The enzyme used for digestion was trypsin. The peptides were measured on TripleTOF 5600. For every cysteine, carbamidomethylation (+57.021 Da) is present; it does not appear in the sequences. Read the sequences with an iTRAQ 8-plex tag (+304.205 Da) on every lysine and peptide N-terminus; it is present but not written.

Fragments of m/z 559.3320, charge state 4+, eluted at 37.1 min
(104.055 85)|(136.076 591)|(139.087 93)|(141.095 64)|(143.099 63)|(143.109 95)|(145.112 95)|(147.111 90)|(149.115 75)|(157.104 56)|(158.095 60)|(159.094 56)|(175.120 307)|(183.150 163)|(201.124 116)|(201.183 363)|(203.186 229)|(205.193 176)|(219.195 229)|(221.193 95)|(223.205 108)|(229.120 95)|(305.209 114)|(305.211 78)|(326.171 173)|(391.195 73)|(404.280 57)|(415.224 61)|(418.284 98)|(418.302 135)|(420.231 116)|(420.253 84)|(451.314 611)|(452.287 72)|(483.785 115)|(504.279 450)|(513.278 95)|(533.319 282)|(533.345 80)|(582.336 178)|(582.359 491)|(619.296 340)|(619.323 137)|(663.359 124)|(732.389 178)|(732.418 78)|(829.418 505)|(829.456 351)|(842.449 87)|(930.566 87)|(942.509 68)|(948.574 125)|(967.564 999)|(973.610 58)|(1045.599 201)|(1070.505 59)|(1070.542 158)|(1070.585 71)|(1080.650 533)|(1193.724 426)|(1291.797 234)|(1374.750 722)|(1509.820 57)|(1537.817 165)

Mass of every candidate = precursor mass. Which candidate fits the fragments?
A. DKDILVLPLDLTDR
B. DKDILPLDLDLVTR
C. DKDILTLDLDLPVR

Select A (DKDILVLPLDLTDR).

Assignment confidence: 0.99
Interpreted peaks: y1-NH3 (158.095) | y1 (175.120) | cleaved tag (305.211) | int. PLD (326.171) | y3 (391.195) | y7^2 (415.224) | y4 (504.279) | y5 (619.296) | y6 (732.389) | y7 (829.456) | y8 (942.509) | b3 (967.564) | b4 (1080.650) | b5 (1193.724)